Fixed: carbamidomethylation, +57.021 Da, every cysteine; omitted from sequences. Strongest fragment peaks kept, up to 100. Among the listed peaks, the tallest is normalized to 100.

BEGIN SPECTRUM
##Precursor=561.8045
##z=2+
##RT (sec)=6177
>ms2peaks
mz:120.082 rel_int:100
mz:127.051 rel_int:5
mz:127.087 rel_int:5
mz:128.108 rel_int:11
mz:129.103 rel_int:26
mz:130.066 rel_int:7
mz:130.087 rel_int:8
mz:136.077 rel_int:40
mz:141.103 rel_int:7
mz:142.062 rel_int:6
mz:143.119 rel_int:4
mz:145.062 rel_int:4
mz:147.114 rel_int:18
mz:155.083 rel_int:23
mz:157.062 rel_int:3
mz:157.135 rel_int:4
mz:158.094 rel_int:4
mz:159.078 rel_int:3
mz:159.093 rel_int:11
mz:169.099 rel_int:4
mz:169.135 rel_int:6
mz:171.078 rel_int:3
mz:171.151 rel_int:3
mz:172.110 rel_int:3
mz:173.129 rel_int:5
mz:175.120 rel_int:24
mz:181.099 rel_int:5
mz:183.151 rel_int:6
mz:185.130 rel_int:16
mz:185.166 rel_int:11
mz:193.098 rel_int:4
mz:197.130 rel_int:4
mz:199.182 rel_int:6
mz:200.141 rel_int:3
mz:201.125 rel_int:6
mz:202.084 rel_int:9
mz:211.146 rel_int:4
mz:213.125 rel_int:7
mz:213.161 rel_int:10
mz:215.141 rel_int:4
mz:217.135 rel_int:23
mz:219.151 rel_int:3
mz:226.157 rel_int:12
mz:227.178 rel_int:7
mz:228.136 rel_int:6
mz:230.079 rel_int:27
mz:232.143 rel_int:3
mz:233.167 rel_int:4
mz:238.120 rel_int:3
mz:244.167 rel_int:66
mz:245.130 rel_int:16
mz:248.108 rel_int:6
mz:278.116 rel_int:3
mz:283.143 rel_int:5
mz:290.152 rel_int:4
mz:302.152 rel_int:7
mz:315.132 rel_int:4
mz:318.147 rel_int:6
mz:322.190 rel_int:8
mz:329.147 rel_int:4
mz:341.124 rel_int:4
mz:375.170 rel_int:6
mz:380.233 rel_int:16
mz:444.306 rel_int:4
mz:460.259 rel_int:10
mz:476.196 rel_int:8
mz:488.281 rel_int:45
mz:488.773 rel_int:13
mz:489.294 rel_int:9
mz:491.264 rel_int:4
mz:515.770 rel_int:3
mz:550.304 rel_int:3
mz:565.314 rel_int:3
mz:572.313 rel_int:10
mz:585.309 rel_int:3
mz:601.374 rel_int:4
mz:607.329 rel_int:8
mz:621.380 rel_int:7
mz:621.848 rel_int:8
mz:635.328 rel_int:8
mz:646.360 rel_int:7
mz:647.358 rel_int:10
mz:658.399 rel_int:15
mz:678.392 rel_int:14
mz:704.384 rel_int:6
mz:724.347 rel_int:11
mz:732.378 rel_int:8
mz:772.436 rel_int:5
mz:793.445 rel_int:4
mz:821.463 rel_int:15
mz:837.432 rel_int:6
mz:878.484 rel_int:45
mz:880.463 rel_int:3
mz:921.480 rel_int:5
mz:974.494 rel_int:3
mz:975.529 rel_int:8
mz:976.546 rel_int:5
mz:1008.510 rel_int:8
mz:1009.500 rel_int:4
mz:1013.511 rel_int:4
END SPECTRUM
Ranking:
#1 FPGYGLPFPK (secure)
Molecular formula: C58H79N11O12 | Monoisotopic mass: 1121.5910 Da | Share of listed intensity explained: 48% | Cleavages seen: 9 of 9
Peak assignments:
147.114,y1
244.167,y2
601.374,y5
658.399,y6
821.463,y7
878.484,y8
975.529,y9
245.130,b2
302.152,b3
635.328,b6
732.378,b7
129.103,y1-18
130.087,y1-17
226.157,y2-18
217.135,a2
607.329,a6
704.384,a7
127.087,internal PG-28
155.083,internal PG
183.151,internal LP-28
211.146,internal LP
278.116,internal GYG
318.147,internal PGY
375.170,internal PGYG
585.309,internal PGYGLP
120.082,Imm-F
136.077,Imm-Y

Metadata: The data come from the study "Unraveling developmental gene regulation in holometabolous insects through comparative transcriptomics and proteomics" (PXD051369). Organism: Bombyx mori. Experimental condition: material: whole animal; time: egg, freshly laid (white); stage: egg. Enzymatic digestion was performed using trypsin. The instrument in this experiment was Orbitrap Exploris 480; ions were fragmented by HCD.